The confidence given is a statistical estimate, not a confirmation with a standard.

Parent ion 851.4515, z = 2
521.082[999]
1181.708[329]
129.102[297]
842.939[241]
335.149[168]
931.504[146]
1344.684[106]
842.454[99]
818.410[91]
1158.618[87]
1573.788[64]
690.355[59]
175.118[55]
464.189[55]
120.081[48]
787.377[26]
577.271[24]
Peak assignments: 175.12 [y(1)], 335.15 [y(2)], 464.19 [y(3)], 577.27 [y(4)], 690.36 [y(5)], 818.41 [y(6)], 931.50 [y(7)], 1158.62 [y(9)], 1344.68 [y(11)], 1573.79 [y(14)], 842.45 [precursor-H2O 2+], 842.94 [precursor-NH3 2+]
Candidates: {"KGATGENLLQLLEC(+57.02)R": "99%"}
Monoisotopic mass: 1700.8880 Da; Bonds covered: 10 of 14; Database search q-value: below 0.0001; Protein match: Small ribosomal subunit protein uS4 (rpsD, Q88QL2); Position in protein: 83-97; Order not shown by the fragments: G2-T4, G5-E6, N7-L8

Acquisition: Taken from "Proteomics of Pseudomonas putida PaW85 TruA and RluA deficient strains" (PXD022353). Sampled organism(s): Pseudomonas putida KT2440. The sample: strain: PaW85 (KT2440 isogenic); material: whole cells; genotype: rluA deletion; medium: M9 glucose + casamino acids; time: mid-log phase. The proteins underwent trypsin digestion. Spectrometer: LTQ Orbitrap XL.